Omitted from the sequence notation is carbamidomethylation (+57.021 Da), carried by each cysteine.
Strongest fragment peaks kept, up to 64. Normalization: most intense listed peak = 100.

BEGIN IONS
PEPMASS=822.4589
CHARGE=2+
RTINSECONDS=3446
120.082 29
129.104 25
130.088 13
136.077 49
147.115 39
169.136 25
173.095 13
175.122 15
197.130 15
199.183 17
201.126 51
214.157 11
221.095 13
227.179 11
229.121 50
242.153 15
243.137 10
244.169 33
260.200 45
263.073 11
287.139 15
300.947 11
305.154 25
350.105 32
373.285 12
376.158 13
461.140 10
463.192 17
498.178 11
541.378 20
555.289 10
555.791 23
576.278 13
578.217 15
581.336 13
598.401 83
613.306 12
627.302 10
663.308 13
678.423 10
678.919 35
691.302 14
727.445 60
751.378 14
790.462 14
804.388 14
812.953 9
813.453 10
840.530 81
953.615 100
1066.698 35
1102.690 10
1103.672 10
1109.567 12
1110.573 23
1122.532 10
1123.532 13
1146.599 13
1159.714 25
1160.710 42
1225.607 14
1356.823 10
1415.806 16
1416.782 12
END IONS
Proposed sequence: VESDM[+15.9949]ILLEGPAILK
Estimated confidence: high, 99%
Chemical formula: C73H126N16O24S; Calculated monoisotopic mass: 1642.8852 Da; Bonds covered: 10 of 14; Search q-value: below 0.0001; Protein match: UDP-N-acetylglucosamine 1-carboxyvinyltransferase (murA, A0AAW8RAK4); Protein positions: 348-362; Organism: Carnobacterium divergens; Residues whose order the peaks leave open: V1-E2, S3-M5, P11-A12
Annotation:
129.104 → y1-H2O
130.088 → y1-NH3
147.115 → y1
199.183 → int. IL-CO
201.126 → a2
227.179 → int. IL
229.121 → b2
243.137 → int. LE
260.200 → y2
263.073 → int. DM[+15.9949]
350.105 → int. SDM[+15.9949]
373.285 → y3
376.158 → int. DM[+15.9949]I
463.192 → int. SDM[+15.9949]I
541.378 → y5
578.217 → b5
598.401 → y6
627.302 → b6-CH4SO
663.308 → a6
691.302 → b6
727.445 → y7
790.462 → prec-CH4SO^2
804.388 → b7
813.453 → prec-H2O^2
840.530 → y8
953.615 → y9
1066.698 → y10
1415.806 → y13

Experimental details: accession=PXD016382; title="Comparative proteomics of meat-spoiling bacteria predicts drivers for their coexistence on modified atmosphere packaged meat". Recorded for this sample: material: bacterial cells; medium: meat simulation medium; time: exponential growth phase. enzyme=trypsin. Recorded with HCD fragmentation (instrument: Q Exactive HF-X).